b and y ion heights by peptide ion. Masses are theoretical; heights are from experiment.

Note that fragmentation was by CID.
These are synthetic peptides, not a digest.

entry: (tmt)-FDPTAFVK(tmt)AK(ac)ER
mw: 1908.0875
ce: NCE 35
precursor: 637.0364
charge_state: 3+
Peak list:
377.24 = 3 b1 / 451.78 = 1 y5²⁺ /
492.27 = 50 b2 / 501.32 = 1 y6²⁺ /
545.30 = 3 y4 / 574.85 = 3 y7²⁺ /
610.37 = 2 y8²⁺ / 660.90 = 1 y9²⁺ /
682.90 = 9 b8²⁺ / 690.37 = 1 b4 /
709.42 = 100 y10²⁺ / 718.42 = 4 b9²⁺ /
761.40 = 3 b5 / 766.94 = 6 y11²⁺ /
803.47 = 6 b10²⁺ / 868.00 = 11 b11²⁺ /
902.56 = 2 y5 / 908.47 = 2 b6 /
1001.63 = 1 y6

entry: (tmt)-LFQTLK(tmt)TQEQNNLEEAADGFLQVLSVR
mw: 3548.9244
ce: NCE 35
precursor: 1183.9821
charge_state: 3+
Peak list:
343.25 = 2 b1 / 361.22 = 3 y3 /
474.30 = 6 y4 / 490.32 = 5 b2 /
573.37 = 5 y5 / 595.39 = 9 b6²⁺ /
618.38 = 6 b3 / 645.91 = 3 b7²⁺ /
701.43 = 12 y6 / 702.88 = 2 y13²⁺ /
709.94 = 11 b8²⁺ / 719.43 = 6 b4 /
774.46 = 25 b9²⁺ / 814.51 = 13 y7 /
832.51 = 6 b5 / 838.49 = 9 b10²⁺ /
895.51 = 14 b11²⁺ / 952.54 = 34 b12²⁺ /
961.58 = 5 y8 / 1002.01 = 2 y18²⁺ /
1009.08 = 26 b13²⁺ / 1018.60 = 100 y9 /
1073.60 = 35 b14²⁺ / 1130.56 = 7 y20²⁺ /
1133.63 = 24 y10 / 1138.12 = 37 b15²⁺ /
1173.64 = 6 b16²⁺ / 1189.77 = 8 b6 /
1204.67 = 26 y11 / 1209.16 = 15 b17²⁺ /
1266.67 = 65 b18²⁺ / 1275.71 = 33 y12 /
1290.82 = 4 b7 / 1295.18 = 6 b19²⁺ /
1359.72 = 6 y22²⁺ / 1368.72 = 23 b20²⁺ /
1404.75 = 29 y13 / 1416.26 = 11 y23²⁺ /
1418.88 = 6 b8 / 1425.26 = 9 b21²⁺ /
1466.78 = 10 y24²⁺ / 1489.29 = 11 b22²⁺ /
1530.81 = 8 y25²⁺ / 1533.79 = 28 y14 /
1538.82 = 9 b23²⁺ / 1547.92 = 8 b9 /
1595.36 = 29 b24²⁺ / 1604.35 = 11 y26²⁺ /
1638.88 = 3 b25²⁺ / 1646.87 = 11 y15 /
1675.98 = 4 b10 / 1688.41 = 8 b26²⁺ /
1760.92 = 7 y16 / 1790.02 = 2 b11 /
1874.96 = 6 y17 / 1904.06 = 2 b12

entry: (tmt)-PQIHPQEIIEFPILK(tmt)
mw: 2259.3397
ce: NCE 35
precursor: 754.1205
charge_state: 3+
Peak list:
350.25 = 3 y4²⁺ / 376.28 = 10 y1 /
423.79 = 2 y5²⁺ / 465.77 = 5 b6²⁺ /
489.36 = 9 y2 / 530.29 = 25 b7²⁺ /
568.37 = 3 b3 / 586.83 = 48 b8²⁺ /
602.44 = 5 y3 / 643.38 = 31 b9²⁺ /
699.50 = 74 y4 / 705.42 = 21 b4 /
707.90 = 100 b10²⁺ / 778.47 = 14 y11²⁺ /
781.43 = 57 b11²⁺ / 829.96 = 3 b12²⁺ /
846.57 = 20 y5 / 886.50 = 3 b13²⁺ /
930.54 = 1 b6 / 943.04 = 8 b14²⁺ /
975.61 = 14 y6 / 1088.69 = 7 y7 /
1172.66 = 1 b8 / 1201.78 = 2 y8 /
1330.82 = 1 y9 / 1414.79 = 2 b10 /
1561.86 = 2 b11

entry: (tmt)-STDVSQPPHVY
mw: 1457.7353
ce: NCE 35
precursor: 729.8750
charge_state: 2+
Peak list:
418.21 = 6 y3 / 515.26 = 5 y4 /
533.28 = 27 b3 / 589.80 = 100 b9²⁺ /
612.31 = 55 y5 / 632.35 = 8 b4 /
639.34 = 71 b10²⁺ / 719.38 = 6 b5 /
827.40 = 2 y7 / 847.44 = 87 b6 /
926.47 = 12 y8 / 944.49 = 7 b7 /
1041.54 = 1 b8 / 1178.60 = 2 b9

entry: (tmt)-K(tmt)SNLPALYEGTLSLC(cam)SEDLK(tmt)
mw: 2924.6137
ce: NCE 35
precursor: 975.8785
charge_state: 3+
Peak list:
337.73 = 2 b2²⁺ / 376.28 = 23 y1 /
394.76 = 6 b3²⁺ / 451.30 = 11 b4²⁺ /
489.36 = 35 y2 / 490.75 = 9 y6²⁺ /
499.82 = 5 b5²⁺ / 535.34 = 33 b6²⁺ /
547.29 = 1 y7²⁺ / 587.43 = 5 b1 /
591.88 = 40 b7²⁺ / 604.39 = 20 y3 /
673.42 = 38 b8²⁺ / 674.46 = 3 b2 /
697.87 = 1 y10²⁺ / 726.38 = 2 y11²⁺ /
733.43 = 18 y4 / 737.94 = 45 b9²⁺ /
766.45 = 20 b10²⁺ / 788.50 = 8 b3 /
790.91 = 2 y12²⁺ / 816.97 = 100 b11²⁺ /
820.46 = 54 y5 / 872.44 = 9 y13²⁺ /
873.51 = 46 b12²⁺ / 901.59 = 29 b4 /
917.03 = 89 b13²⁺ / 928.98 = 2 y14²⁺ /
964.50 = 24 y15²⁺ / 980.49 = 26 y6 /
998.64 = 1 b5 / 1013.02 = 4 y16²⁺ /
1053.59 = 44 b15²⁺ / 1069.68 = 9 b6 /
1093.58 = 44 y7 / 1097.10 = 19 b16²⁺ /
1161.62 = 27 b17²⁺ / 1170.10 = 1 y19²⁺ /
1180.61 = 98 y8 / 1182.76 = 26 b7 /
1219.14 = 48 b18²⁺ / 1275.68 = 45 b19²⁺ /
1293.69 = 19 y9 / 1345.82 = 10 b8 /
1394.74 = 6 y10 / 1451.76 = 17 y11 /
1474.87 = 10 b9 / 1531.89 = 3 b10 /
1580.80 = 6 y12 / 1632.94 = 3 b11 /
1743.87 = 4 y13 / 1746.02 = 3 b12